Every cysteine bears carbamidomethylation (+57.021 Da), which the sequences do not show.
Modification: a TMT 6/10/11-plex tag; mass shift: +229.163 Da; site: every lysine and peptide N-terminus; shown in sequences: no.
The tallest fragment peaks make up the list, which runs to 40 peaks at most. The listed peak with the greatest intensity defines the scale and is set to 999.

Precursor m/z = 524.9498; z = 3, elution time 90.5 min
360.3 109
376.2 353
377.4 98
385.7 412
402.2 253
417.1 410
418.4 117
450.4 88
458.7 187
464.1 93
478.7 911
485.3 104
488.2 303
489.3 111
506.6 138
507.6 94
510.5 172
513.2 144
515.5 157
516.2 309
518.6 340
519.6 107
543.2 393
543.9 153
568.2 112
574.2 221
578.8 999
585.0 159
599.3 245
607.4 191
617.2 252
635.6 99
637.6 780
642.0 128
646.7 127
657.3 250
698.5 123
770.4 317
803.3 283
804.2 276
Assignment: DAQILWEAGGQR
Match confidence: 0.99
Mods: only the fixed ones
Theoretical neutral mass: 1571.8259 Da
Precursor mass error: +1.1 ppm
Explained intensity: 53%
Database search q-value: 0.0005
From protein: Transmembrane protein 229A (Tmem229a, B9EJI9)
Stretches of unproven order: D1-Q3, G10-R12
Peak identities: 578.8 -> b8(2+) | 478.7 -> b6(2+) | 417.1 -> y4 | 543.2 -> b7(2+) | 770.4 -> b5 | 516.2 -> a3 | 488.2 -> y5 | 803.3 -> y7 | 402.2 -> y7(2+) | 617.2 -> y6 | 657.3 -> b4 | 607.4 -> b9(2+) | 458.7 -> y8(2+) | 515.5 -> y9(2+) | 489.3 -> y5 isotope

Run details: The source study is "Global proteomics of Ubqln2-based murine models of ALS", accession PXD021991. Species in the dataset: Homo sapiens and Mus musculus. Sample details: material: hippocampus; tmt channels: Ubqln2 knockout and wild type littermates mixed; method: TMT10-plex SPS-MS3, Orbitrap Fusion; fraction: 4. Protein digestion was performed with trypsin. Fragmentation type: CID. MS2 resolution: low (0.5 m/z tolerance).